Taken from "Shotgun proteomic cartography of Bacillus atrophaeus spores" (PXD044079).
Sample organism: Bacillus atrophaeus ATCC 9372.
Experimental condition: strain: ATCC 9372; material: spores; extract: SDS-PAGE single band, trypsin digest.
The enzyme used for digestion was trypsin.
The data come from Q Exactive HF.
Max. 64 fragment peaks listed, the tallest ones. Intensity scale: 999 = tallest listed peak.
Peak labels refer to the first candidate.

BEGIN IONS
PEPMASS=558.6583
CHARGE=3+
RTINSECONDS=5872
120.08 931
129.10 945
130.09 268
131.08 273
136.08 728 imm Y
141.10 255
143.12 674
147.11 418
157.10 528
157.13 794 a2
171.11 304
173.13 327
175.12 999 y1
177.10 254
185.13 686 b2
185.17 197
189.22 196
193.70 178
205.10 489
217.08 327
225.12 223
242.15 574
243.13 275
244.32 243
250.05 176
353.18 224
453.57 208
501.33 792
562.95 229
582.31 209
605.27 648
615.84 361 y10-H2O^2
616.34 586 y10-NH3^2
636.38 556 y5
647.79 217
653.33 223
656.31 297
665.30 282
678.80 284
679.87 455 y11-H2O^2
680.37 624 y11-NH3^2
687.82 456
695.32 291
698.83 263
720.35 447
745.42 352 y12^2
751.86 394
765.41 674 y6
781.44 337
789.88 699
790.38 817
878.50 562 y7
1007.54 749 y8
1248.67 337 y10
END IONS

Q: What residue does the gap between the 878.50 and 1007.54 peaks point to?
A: It works out to 129.04, which fits glutamate (E) (residue mass 129.04).

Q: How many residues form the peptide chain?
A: The peptide is 14 residues long.

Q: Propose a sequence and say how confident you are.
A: LALQQLELEGYIKR
Probability correct: 99%
Alternatives: none

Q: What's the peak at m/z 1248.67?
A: m/z 1248.67 is y10: the last 10 residues (QLELEGYIKR), charge 1+.

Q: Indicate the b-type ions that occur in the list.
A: b2.

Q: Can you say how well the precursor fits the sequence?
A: That is an error of +1.1 ppm, since the calculated m/z is 558.6577.